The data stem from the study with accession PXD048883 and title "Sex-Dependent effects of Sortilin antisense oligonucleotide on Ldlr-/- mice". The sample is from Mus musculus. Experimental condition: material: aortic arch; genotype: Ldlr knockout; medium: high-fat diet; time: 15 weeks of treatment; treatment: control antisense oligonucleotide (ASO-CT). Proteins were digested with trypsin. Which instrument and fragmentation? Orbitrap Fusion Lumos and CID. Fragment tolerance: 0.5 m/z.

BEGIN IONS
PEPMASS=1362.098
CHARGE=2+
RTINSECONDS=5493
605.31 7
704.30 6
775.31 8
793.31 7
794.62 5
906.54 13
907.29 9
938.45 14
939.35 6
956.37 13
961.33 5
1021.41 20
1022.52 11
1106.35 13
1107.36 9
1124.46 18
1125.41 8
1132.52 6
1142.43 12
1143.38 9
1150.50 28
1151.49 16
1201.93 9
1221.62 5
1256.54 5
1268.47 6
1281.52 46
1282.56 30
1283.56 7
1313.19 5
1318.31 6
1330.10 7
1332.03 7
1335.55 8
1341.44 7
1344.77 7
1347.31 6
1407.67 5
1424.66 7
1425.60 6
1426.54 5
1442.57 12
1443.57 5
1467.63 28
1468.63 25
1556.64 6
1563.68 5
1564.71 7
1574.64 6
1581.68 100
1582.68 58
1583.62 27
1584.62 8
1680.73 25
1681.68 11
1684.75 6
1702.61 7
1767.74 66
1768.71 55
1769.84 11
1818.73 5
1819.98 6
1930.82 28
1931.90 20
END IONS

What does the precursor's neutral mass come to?
2722.181 Da [(m/z − 1.00728) × 2].

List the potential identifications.
GTYLGDWYSVNWMEDSDVEDLTK
Estimated confidence: firm

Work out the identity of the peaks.
y13 = 1581.68; y15 = 1767.74; y13+i = 1582.68; y15+i = 1768.71; y11 = 1281.52; y11+i = 1282.56; y16 = 1930.82; y10 = 1150.50; y12 = 1467.63; y12+i = 1468.63; y14 = 1680.73; y16+i = 1931.90; y9 = 1021.41; b10-H2O = 1124.46; y10+i = 1151.49; b8-H2O = 938.45; y8 = 906.54; b8 = 956.37; b10 = 1142.43; b12 = 1442.57; y14+i = 1681.68; y9+i = 1022.52; y20(2+) = 1201.93; b10+i = 1143.38; b7-H2O = 775.31; b10-H2O+i = 1125.41; y5 = 605.31; b12-H2O = 1424.66; y13-NH3 = 1564.71; b14 = 1702.61; b7 = 793.31; y10-H2O = 1132.52; b14-H2O = 1684.75; b13-NH3 = 1556.64; y6 = 704.30; b12+i = 1443.57; y13-H2O = 1563.68; b11 = 1256.54

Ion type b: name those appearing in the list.
b7, b8, b10, b11, b12 and b14.